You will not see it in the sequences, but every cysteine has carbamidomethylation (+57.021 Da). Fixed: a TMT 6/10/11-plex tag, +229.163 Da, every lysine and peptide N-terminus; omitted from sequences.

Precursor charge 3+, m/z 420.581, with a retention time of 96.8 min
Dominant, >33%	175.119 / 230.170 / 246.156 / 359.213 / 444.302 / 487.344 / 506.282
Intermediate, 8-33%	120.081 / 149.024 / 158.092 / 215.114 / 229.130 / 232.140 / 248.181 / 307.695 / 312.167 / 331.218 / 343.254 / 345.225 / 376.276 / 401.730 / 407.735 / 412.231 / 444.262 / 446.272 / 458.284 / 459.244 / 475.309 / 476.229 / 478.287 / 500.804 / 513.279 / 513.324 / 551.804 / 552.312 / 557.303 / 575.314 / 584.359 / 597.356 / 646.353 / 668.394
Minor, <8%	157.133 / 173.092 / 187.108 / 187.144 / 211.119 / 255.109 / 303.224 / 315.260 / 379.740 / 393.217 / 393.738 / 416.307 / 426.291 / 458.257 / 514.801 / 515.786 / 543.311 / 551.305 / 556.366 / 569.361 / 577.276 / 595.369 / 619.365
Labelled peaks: y(1) +R 175.119, y(2) +G 232.140, y(3) +L 345.225, y(4) +T 446.272, y(5) +E 575.314, y(6) +A 646.353, y(7) 2+ +R 401.730, y(8) 2+ +D 459.244, b(1) +I 343.254, b(2) +D 458.284, b(3) 2+ +R 307.695, b(5) 2+ +AE 407.735, b(6) 2+ +T 458.257, b(7) 2+ +L 514.801, b(8) 2+ +G 543.311, y(1)-NH3 158.092, y(2)-NH3 215.114, y(5)-H2O 557.303, y(7)-NH3 2+ 393.217, b(3)-NH3 597.356, b(4)-NH3 668.394, a(1) 315.260, intact tag 230.170
Suggested sequence: IDRAETLGR, 99%
Elemental formula: C50[13C]4H95N16[15N]O17
Share of listed intensity explained: 41%
Bond coverage: 8 of 8
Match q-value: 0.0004
Source protein: Envoplakin (EVPL, Q92817)
Protein's organism: Homo sapiens

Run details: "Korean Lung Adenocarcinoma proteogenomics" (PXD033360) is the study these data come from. Organism of origin: Homo sapiens. Recorded for this sample: material: lung tissue; clinical group: never-smoker lung adenocarcinoma without EGFR or ALK alteration; extract: tryptic peptides, high-pH reversed-phase fraction, global proteome; fraction: 8. For digestion, trypsin was used. Instrument and fragmentation method: Q Exactive, HCD.